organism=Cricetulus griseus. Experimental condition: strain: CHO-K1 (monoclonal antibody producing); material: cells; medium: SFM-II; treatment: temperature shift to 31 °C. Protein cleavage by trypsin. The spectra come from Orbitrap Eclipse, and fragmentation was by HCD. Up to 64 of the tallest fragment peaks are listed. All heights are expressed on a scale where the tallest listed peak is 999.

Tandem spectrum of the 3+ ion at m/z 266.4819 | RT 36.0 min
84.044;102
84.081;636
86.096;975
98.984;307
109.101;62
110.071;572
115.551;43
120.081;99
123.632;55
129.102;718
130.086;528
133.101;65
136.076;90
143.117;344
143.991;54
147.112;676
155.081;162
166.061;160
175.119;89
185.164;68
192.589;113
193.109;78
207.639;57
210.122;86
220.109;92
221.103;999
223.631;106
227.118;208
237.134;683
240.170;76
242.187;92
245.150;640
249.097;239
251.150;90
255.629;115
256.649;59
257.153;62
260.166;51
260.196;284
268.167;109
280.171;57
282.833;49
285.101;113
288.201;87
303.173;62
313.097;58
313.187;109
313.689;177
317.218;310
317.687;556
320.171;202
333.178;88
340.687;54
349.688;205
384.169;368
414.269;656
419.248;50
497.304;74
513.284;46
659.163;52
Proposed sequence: VHM(+15.99)PGLK (99%)
Theoretical neutral mass: 796.4265 Da; Precursor error: -3.3 ppm; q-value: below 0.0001; Organism: Cricetulus griseus; Order taken from the database: none
Peak annotations:
147.112  y1
260.196  y2
317.218  y3
414.269  y4
207.639  y4++
349.688  y6++
237.134  b2
384.169  b3
192.589  b3++
129.102  y1-H2O
130.086  y1-NH3
242.187  y2-H2O
497.304  y5-CH4SO
317.687  y6-CH4SO++
320.171  b3-CH4SO
245.150  p-CH4SO+++
155.081  int PG
268.167  int PGL
285.101  int HM(+15.99)
84.081  Imm-K-NH3
86.096  Imm-L/I
110.071  Imm-H